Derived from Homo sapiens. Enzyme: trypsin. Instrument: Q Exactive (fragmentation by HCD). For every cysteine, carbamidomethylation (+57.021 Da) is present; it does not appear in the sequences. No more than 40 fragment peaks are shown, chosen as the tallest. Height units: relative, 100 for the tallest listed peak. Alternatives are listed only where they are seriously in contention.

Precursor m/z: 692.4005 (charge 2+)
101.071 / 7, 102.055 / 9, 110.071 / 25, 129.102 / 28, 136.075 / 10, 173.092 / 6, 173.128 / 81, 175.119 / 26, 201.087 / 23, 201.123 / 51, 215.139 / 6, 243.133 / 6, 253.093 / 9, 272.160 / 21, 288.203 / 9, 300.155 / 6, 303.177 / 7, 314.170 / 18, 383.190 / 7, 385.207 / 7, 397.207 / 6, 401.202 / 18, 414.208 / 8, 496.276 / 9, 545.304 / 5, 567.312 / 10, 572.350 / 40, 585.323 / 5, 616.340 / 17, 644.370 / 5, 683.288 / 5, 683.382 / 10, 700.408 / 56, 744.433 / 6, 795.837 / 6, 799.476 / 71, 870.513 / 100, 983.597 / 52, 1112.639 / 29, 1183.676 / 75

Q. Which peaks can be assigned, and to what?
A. 175.119 (y1 +R), 288.203 (y2 +L), 572.350 (y5 +GNL), 700.408 (y6 +Q), 799.476 (y7 +V), 870.513 (y8 +A), 983.597 (y9 +L), 1112.639 (y10 +E), 1183.676 (y11 +A), 201.123 (b2 +TV), 272.160 (b3 +A), 401.202 (b4 +E), 585.323 (b6 +LA), 683.382 (y6-NH3), 383.190 (b4-H2O), 496.276 (b5-H2O), 567.312 (b6-H2O), 173.128 (a2), 173.092 (int(AE-CO)), 201.087 (int(AE)), 215.139 (int(EL-CO)), 243.133 (int(EL)), 300.155 (int(VAE)), 314.170 (int(AEL)), 385.207 (int(AELA)), 101.071 (imm Q), 102.055 (imm E)

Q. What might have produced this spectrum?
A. TVAELAVQGNLLR, probability 99%

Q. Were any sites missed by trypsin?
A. No missed sites.

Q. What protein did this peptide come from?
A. Obscurin (OBSCN, Q5VST9), residues 412 to 424.